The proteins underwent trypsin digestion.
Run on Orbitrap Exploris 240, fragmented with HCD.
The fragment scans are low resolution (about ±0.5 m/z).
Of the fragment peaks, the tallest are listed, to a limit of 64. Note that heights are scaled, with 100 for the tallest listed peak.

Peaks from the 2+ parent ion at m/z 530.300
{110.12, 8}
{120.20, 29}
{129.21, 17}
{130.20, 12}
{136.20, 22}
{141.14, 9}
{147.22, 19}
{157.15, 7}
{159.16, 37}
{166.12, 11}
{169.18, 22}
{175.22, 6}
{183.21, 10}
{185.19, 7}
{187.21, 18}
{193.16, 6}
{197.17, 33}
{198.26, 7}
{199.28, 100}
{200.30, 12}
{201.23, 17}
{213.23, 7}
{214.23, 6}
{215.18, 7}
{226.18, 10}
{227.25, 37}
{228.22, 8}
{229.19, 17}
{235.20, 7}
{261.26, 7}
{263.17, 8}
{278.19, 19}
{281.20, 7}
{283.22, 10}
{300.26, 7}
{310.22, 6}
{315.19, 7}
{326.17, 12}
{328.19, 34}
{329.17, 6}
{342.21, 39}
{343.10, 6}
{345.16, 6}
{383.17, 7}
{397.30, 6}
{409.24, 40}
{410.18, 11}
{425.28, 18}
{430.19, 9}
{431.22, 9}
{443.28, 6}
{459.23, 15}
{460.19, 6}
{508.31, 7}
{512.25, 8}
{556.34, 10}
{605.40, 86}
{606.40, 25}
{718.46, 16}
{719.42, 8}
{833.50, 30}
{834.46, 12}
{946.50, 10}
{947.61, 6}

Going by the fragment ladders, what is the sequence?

From precursor m/z 530.300 and charge 2+, the neutral mass comes to 1058.585 Da.

The y series is read from the C-terminus and starts from water plus a proton (19.018):
y1 147.22: +128.20 = K/Q
y2 278.19: +130.97 = M
y3 409.24: +131.05 = M
y4 508.31: +99.07 = V
y5 605.40: +97.09 = P
y6 718.46: +113.06 = L/I
y7 833.50: +115.04 = D
y8 946.50: +113.00 = L/I
Final y -> MH+: 113.09 = L/I

b fragments, read from the N-terminus, starting with one proton (1.007):
b2 227.25: +226.24 = a mass that would fit E + P, or L/I + L/I
b3 342.21: +114.96 = D

Answer: the peptide is LLDIPVMMK, with calculated mass 1058.587 Da. Caveat: nothing in these steps tells L from I or K from Q.

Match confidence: very strong, 99%
Peak labels: 147.22 y1 +K | 278.19 y2 +M | 409.24 y3 +M | 508.31 y4 +V | 605.40 y5 +P | 718.46 y6 +I | 833.50 y7 +D | 946.50 y8 +L | 227.25 b2 +LL | 342.21 b3 +D | 129.21 y1-H2O | 261.26 y2-NH3 | 199.28 a2 | 410.18 y3 13C | 606.40 y5 13C | 719.42 y6 13C | 834.46 y7 13C | 947.61 y8 13C